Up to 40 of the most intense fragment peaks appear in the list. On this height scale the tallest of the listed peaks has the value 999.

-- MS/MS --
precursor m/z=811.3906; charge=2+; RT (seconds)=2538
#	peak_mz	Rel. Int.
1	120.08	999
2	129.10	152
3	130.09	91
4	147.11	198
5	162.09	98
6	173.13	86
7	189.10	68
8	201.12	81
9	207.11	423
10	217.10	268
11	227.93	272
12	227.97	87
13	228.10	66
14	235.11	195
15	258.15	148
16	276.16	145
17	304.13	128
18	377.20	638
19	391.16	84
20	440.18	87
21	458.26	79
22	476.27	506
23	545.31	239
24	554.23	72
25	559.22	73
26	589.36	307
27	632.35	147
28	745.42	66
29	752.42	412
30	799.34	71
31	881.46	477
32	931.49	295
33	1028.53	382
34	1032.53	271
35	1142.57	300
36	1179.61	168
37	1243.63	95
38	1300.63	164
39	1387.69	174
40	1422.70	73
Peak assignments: Imm-F 120.08; y1-H2O 129.10; y1-NH3 130.09; y1 147.11; int. VT-CO 173.13; int. VT 201.12; a2 207.11; b2-H2O 217.10; b2 235.11; y2-H2O 258.15; y2 276.16; b3-H2O 304.13; y3 377.20; int. NFE 391.16; int. FEY 440.18; y4-H2O 458.26; y4 476.27; int. NFEY 554.23; y5 589.36; y6 752.42; y7 881.46; y8 1028.53; y9 1142.57; y10 1243.63; y11 1300.63; y12 1387.69
Likeliest peptide: FSSGTNFEYIVTEK - secure
Modifications: none; Elemental formula: C74H108N16O25; Matched intensity: 77%; Bond coverage: 12 of 13; Neutral mass: 1620.767 Da; Cleavage: one end was not made by the enzyme; Residues whose order the peaks leave open: F1-S2

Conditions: The study's record names Mus musculus and Heterocephalus glaber. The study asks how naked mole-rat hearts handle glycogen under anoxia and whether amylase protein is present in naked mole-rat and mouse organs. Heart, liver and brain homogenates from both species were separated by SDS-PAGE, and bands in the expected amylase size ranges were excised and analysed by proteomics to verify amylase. Experimental condition: extract: in-gel tryptic digest. Digested with trypsin. Tandem mass spectra were obtained on Orbitrap Exploris 480 by means of HCD fragmentation.